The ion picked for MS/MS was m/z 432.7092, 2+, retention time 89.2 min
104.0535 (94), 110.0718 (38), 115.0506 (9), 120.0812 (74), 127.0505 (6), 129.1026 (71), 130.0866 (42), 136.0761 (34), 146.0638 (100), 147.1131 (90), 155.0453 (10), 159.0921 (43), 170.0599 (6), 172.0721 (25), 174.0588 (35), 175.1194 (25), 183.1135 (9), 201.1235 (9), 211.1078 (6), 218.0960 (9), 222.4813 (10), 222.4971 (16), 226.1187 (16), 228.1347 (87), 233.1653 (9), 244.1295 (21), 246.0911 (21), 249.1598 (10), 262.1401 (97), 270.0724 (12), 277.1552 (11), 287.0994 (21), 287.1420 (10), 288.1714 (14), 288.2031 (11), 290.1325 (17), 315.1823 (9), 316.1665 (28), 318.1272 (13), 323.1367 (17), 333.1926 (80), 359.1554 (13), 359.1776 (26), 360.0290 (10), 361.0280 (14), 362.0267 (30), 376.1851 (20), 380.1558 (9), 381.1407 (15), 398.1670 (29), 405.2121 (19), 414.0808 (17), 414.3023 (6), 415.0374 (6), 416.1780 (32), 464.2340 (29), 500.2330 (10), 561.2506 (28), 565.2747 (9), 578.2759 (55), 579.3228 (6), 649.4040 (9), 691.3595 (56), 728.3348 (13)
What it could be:
1. (ac)-MLNMWK (very high, 99%)
Molecular formula: C39H61N9O9S2 | Calculated mass: 863.4034 Da | Share of listed intensity explained: 55% | From protein: Clathrin interactor 1 (CLINT1, Q14677) | Protein positions: 1-6 | Observed mass: 863.404 Da | Stretches of unproven order: none
Peak annotations: 147.1131 -> y1, 333.1926 -> y2, 464.2340 -> y3, 578.2759 -> y4, 691.3595 -> y5, 174.0588 -> b1, 287.1420 -> b2, 129.1026 -> y1-H2O, 130.0866 -> y1-NH3, 315.1823 -> y2-H2O, 316.1665 -> y2-NH3, 561.2506 -> y4-NH3, 146.0638 -> a1, 218.0960 -> int(NM-CO), 228.1347 -> int(LN), 246.0911 -> int(NM), 290.1325 -> int(MW-CO), 318.1272 -> int(MW), 359.1776 -> int(LNM), 104.0535 -> imm M, 159.0921 -> imm W

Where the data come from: Taxonomy: Homo sapiens. Conditions of this sample: material: bladder tissue; method: LC-MS/MS, Q Exactive HF. Proteins were cut into peptides with trypsin. Fragmentation mode: HCD.